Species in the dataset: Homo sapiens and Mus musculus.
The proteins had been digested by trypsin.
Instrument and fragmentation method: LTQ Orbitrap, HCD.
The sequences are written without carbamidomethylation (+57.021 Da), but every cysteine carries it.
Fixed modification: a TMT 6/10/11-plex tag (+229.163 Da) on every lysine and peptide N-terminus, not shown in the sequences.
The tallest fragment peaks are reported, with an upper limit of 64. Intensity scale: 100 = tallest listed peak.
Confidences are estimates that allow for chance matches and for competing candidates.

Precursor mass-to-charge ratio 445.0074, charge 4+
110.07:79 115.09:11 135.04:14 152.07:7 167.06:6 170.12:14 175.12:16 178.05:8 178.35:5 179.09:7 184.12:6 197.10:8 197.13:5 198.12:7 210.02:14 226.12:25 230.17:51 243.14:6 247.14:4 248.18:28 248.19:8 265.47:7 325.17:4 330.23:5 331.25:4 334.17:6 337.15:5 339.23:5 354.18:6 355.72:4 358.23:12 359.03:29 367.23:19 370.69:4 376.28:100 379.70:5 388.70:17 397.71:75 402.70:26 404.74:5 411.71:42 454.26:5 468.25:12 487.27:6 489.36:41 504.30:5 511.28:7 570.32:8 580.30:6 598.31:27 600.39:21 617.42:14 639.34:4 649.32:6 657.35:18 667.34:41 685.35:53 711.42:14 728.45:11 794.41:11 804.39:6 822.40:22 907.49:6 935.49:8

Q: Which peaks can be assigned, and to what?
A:
m/z 376.28: y1 +K
m/z 489.36: y2 +L
m/z 617.42: y3 +Q
m/z 367.23: b1 +H
m/z 184.12: b1^2
m/z 454.26: b2 +S
m/z 511.28: b3 +G
m/z 598.31: b4 +S
m/z 685.35: b5 +S
m/z 822.40: b6 +H
m/z 411.71: b6^2
m/z 935.49: b7 +L
m/z 468.25: b7^2
m/z 600.39: y3-17
m/z 728.45: y4-17
m/z 247.14: b3-18^2
m/z 580.30: b4-18
m/z 667.34: b5-18
m/z 334.17: b5-18^2
m/z 804.39: b6-18
m/z 402.70: b6-18^2
m/z 339.23: a1
m/z 570.32: a4
m/z 657.35: a5
m/z 794.41: a6
m/z 907.49: a7
m/z 198.12: internal-PQ-28
m/z 226.12: internal-PQ
m/z 354.18: internal-PQQ
m/z 110.07: immonium H
m/z 230.17: tag ion

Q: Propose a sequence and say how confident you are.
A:
1) HSGSSHLPQQLK: 0.99

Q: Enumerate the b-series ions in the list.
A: b1, b2, b3, b4, b5, b6 and b7.

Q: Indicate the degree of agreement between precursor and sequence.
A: Referenced to the computed m/z of 445.0085, the error is -2.4 ppm.

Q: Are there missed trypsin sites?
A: Missed cleavages: none.